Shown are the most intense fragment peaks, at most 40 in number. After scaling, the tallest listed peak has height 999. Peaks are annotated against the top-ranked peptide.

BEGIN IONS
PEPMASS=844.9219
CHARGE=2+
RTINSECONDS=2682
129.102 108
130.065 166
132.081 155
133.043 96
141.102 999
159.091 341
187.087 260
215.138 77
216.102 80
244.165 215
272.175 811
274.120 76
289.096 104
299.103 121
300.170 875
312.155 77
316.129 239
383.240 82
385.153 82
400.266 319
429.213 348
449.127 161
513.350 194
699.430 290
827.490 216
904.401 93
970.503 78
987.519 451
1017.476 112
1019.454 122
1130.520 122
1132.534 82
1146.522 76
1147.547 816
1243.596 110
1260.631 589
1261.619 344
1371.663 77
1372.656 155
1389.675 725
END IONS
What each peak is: y(1)-H2O at 129.10, C(cam) immonium at 133.04, W immonium at 159.09, y(2) at 244.17, a(2) at 272.18, int(LC(cam)) at 274.12, int(C(cam)Q) at 289.10, b(2) at 300.17, int(WE) at 316.13, y(3)-NH3 at 383.24, y(3) at 400.27, b(3) at 429.21, int(C(cam)C(cam)Q) at 449.13, y(4) at 513.35, y(5) at 699.43, y(6) at 827.49, y(7) at 987.52, y(8)-NH3 at 1130.52, y(8) at 1147.55, y(9)-NH3 at 1243.60, y(9) at 1260.63, y(10)-H2O at 1371.66, y(10)-NH3 at 1372.66, y(10) at 1389.68
Peptide call: LWELC(cam)C(cam)QWLRPK
Confidence: very strong, 99%
Mods: carbamidomethylation on C5 and carbamidomethylation on C6
Chemical formula: C77H117N21O18S2
Error: -2.0 ppm
Share of listed intensity explained: 72%
Cleavages seen: 9 of 11

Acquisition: Recorded for this sample: run type: standard. Fragmented using HCD. Material: synthetic peptides.